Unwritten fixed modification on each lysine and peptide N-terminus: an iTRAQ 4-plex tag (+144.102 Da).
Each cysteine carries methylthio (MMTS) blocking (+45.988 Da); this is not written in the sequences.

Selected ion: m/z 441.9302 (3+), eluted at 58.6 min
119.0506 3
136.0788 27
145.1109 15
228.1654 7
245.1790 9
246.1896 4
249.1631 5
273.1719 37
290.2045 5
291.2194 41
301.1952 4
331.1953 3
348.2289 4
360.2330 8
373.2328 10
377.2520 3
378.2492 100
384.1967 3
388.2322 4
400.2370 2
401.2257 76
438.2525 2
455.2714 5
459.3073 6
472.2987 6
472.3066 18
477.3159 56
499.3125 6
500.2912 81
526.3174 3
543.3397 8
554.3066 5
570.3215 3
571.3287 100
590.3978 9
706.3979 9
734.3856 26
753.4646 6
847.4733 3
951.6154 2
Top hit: QQVAYIVSK (high, 99%)
Calculated mass: 1322.7802 Da
Precursor mass error: -8.6 ppm
Explained intensity: 84%
Protein match: Ribulose bisphosphate carboxylase small subunit 2 (cbbS2, Q07088)
Location: 35-43
Observed mass: 1322.769 Da
Residues the ladder does not order: none
Fragment ions:
119.0506 3 [none]
136.0788 27 [none]
145.1109 15 [intact tag]
228.1654 7 [none]
245.1790 9 [none]
246.1896 4 [none]
249.1631 5 [none]
273.1719 37 [b1]
290.2045 5 [none]
291.2194 41 [y1]
301.1952 4 [none]
331.1953 3 [none]
348.2289 4 [none]
360.2330 8 [y2-H2O]
373.2328 10 [a2]
377.2520 3 [none]
378.2492 100 [y2]
384.1967 3 [b2-NH3]
388.2322 4 [none]
400.2370 2 [none]
401.2257 76 [b2]
438.2525 2 [none]
455.2714 5 [none]
459.3073 6 [y3-H2O]
472.2987 6 [a3]
472.3066 18 [none]
477.3159 56 [y3]
499.3125 6 [none]
500.2912 81 [b3]
526.3174 3 [y8++]
543.3397 8 [a4]
554.3066 5 [b4-NH3]
570.3215 3 [none]
571.3287 100 [b4]
590.3978 9 [y4]
706.3979 9 [a5]
734.3856 26 [b5]
753.4646 6 [y5]
847.4733 3 [b6]
951.6154 2 [none]

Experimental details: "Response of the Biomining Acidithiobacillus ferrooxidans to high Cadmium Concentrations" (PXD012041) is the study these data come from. The sample is from Acidithiobacillus ferrooxidans ATCC 53993. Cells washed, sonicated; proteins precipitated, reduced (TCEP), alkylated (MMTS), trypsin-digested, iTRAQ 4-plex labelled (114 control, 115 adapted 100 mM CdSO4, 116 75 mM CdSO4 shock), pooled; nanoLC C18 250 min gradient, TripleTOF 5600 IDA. The sample: strain: ATCC 53993; material: cells; itraq mix: control (114), adapted to 100 mM CdSO4 (115), 60 min shock in 75 mM CdSO4 (116). The proteins were cleaved with trypsin. Instrument for these spectra: TripleTOF 5600.